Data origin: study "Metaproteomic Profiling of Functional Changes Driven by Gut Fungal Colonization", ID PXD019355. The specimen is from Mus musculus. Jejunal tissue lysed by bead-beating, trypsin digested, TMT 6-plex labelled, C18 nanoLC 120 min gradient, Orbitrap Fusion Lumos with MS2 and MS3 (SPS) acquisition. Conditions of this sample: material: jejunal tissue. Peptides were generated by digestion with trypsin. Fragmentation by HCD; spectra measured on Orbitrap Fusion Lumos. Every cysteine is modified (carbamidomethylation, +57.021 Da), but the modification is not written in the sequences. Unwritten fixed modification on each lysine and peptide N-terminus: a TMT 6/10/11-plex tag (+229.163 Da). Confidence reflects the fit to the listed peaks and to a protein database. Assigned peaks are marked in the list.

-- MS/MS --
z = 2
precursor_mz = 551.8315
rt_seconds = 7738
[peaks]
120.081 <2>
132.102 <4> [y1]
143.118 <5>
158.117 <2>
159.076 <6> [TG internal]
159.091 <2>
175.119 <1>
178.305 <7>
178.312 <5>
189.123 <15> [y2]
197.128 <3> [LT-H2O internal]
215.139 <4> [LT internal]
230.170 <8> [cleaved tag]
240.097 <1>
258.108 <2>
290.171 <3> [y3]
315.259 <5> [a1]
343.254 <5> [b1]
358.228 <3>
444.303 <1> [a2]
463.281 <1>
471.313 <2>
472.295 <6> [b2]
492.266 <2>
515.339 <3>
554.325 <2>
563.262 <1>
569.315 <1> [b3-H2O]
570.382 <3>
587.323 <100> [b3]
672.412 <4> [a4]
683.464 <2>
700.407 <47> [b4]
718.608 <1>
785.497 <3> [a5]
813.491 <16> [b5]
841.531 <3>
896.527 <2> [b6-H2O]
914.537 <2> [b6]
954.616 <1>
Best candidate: LEDILTGL
Match confidence: 99%
Modified residues: only the fixed ones
Elemental formula: C47[13C]4H88N9[15N]O16
Calculated monoisotopic mass: 1101.6484 Da
Error: +0.0 ppm
Source protein: Haloacid dehalogenase-like hydrolase domain-containing protein 3 (Hdhd3, Q9CYW4)
Residues: 141-148
Protein's organism: Mus musculus
Cleavage: one end was not made by the enzyme
Order not fixed by the main ion series: none